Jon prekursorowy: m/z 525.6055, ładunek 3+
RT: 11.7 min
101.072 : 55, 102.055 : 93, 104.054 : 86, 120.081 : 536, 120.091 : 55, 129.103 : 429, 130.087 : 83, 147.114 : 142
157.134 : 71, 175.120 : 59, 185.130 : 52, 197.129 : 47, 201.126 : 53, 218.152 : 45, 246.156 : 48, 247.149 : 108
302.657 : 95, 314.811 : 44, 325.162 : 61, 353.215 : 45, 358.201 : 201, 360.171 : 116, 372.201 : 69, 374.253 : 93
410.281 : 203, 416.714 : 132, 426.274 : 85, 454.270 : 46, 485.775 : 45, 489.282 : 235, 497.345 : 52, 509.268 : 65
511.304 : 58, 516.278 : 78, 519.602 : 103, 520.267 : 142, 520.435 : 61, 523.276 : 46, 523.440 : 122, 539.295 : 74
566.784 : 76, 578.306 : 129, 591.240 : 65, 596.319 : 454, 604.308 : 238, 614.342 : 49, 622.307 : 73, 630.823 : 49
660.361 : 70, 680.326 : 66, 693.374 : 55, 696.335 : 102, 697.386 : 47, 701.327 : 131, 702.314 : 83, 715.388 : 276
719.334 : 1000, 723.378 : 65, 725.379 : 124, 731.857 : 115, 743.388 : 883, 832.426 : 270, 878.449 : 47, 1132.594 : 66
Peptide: EGRPVGFIDDDRAK (99%)
Formula: C67H107N21O23 | Monoisotopic mass: 1573.7849 Da | Precursor mass error: +6.2 ppm | Explained intensity: 70% | Cleavages seen: 10 of 13 | Protein match: Capsular polysaccharide biosynthesis protein CapD (DEACI_0264, A0A8S0W1N8) | Observed mass: 1573.795 Da | Order taken from the database: G2-V5
Fragment assignments:
102.055  a1
120.081  imm F
129.103  y1-18
130.087  y1-17
147.114  y1
197.129  int PV
201.126  y2-17
218.152  y2
302.657  y5^2
325.162  b3-18
360.171  y6^2
372.201  b7^2
374.253  y3
416.714  y7^2
489.282  y4
511.304  a5
519.602  precursor-18^3
539.295  b5
578.306  b6-18
596.319  b6
604.308  y5
701.327  y6-18
702.314  y6-17
715.388  a7
719.334  y6
723.378  y13^2
725.379  b7-18
743.388  b7
832.426  y7

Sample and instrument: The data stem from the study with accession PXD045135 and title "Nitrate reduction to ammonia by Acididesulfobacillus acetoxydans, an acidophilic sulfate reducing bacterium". organism=Acididesulfobacillus acetoxydans. Conditions of this sample: strain: DSM 29876; material: cells; medium: anoxic basal medium with glycerol and yeast extract; time: mid-exponential phase; treatment: sulfate as electron acceptor (20 mM sulfate). Protease used: trypsin. Instrument = Orbitrap Exploris 480; fragmentation = HCD.